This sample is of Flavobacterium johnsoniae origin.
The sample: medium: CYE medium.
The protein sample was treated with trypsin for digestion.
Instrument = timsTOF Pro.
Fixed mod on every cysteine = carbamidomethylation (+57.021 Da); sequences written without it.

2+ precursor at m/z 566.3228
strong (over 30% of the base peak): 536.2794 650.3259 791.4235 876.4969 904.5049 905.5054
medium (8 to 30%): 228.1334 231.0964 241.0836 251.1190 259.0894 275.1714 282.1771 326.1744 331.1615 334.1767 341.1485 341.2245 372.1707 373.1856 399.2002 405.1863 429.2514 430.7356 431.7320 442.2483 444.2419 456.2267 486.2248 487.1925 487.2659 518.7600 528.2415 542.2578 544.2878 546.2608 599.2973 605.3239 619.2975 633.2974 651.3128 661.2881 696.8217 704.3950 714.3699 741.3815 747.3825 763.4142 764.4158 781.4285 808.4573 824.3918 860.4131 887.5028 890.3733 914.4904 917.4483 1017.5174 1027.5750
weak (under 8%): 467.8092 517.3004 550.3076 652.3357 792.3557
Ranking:
1. NLLSVGSQSVK (confidence 0.90)
Modifications: none; Molecular formula: C48H86N14O17; Calculated monoisotopic mass: 1130.6295 Da; Source protein: Uncharacterized protein (SAMN05444388_11161, A0A1M5TBR5); Protein positions: 960-970; Precursor neutral mass: 1130.631 Da
Annotation:
  228.13 b2
  331.16 int(SVGS)
  444.24 y4-NH3
  605.32 y6
  704.40 y7
  781.43 b8-H2O
  791.42 y8
  904.50 y9